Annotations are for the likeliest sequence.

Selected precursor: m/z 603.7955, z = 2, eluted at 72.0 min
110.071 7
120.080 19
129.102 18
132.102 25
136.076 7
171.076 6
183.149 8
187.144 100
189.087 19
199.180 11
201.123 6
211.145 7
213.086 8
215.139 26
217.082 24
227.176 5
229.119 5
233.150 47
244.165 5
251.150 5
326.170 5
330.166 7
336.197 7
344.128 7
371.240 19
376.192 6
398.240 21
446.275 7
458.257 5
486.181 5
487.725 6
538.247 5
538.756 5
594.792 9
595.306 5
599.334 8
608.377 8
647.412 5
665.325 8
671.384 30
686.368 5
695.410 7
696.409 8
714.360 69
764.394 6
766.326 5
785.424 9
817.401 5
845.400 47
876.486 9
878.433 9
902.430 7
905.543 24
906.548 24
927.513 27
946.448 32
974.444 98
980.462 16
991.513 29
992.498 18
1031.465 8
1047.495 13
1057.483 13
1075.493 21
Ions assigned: 132.102 is y1, 187.144 is a2, 215.139 is b2, 233.150 is y2, 344.128 is int(PMD), 371.240 is b3, 487.725 is b8 2+, 538.247 is b9 2+, 594.792 is precursor-H2O 2+, 599.334 is b5, 686.368 is a6, 714.360 is b6, 817.401 is a7, 845.400 is b7, 946.448 is a8, 974.444 is b8, 1047.495 is a9, 1057.483 is b9-H2O, 1075.493 is b9
Peptide call: TIRPMDMETI - 99%
Modifications: none | Chemical formula: C50H87N13O17S2 | Precursor error: -1.6 ppm | Matched intensity: 53% | Bond coverage: 7 of 9 | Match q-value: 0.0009 | Precursor neutral mass: 1205.576 Da | Specificity: one end was not made by the enzyme

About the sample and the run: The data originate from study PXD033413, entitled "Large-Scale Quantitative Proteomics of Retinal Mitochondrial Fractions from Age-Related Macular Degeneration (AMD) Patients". The sample was prepared from Homo sapiens. Sample details: material: retinal pigment epithelium, organelle-enriched fraction; clinical group: early AMD (Minnesota Grading System stage 2). Proteolysis was carried out with trypsin. Run on Orbitrap Fusion Lumos.